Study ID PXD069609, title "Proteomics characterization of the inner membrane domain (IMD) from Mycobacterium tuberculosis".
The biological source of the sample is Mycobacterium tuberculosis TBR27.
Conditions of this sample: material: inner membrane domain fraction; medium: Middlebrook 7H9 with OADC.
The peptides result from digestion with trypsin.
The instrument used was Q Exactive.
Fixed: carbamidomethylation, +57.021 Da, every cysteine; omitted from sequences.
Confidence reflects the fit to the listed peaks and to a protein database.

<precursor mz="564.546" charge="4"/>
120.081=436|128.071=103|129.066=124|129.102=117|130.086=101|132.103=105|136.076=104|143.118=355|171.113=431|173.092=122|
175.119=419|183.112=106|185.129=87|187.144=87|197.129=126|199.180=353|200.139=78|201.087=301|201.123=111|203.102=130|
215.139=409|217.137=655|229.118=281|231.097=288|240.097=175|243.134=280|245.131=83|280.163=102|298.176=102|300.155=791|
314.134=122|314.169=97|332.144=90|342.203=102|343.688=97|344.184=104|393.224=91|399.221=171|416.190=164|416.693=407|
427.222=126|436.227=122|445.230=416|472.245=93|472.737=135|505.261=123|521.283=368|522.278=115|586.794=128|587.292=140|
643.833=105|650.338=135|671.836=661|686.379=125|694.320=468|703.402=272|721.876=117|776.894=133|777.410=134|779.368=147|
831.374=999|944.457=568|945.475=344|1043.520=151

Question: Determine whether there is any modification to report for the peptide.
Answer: No, none.

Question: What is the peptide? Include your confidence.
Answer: ITTEIQQVGLEVLHEENFR (99%)

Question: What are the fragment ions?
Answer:
y1 175.119
y3 436.227
y5 694.320
y6 831.374
y6++ 416.190
y7 944.457
y7++ 472.737
y8 1043.520
y8++ 522.278
y9++ 586.794
y11++ 671.836
b2 215.139
b4 445.230
b6 686.379
y13-NH3++ 776.894
b2-H2O 197.129
b3-H2O 298.176
b4-H2O 427.222
a2 187.144
internal-GL-CO 143.118
internal-GL 171.113
internal-EV-CO 201.123
internal-TT 203.102
internal-EV 229.118
internal-TE 231.097
internal-EI 243.134
internal-GLE 300.155
internal-TTE-H2O 314.134
internal-TTE 332.144
internal-LEV 342.203
internal-TEI 344.184
internal-VGLE 399.221
internal-TEIQ 472.245
immonium F 120.081
y9++ M+1 587.292
y7 M+1 945.475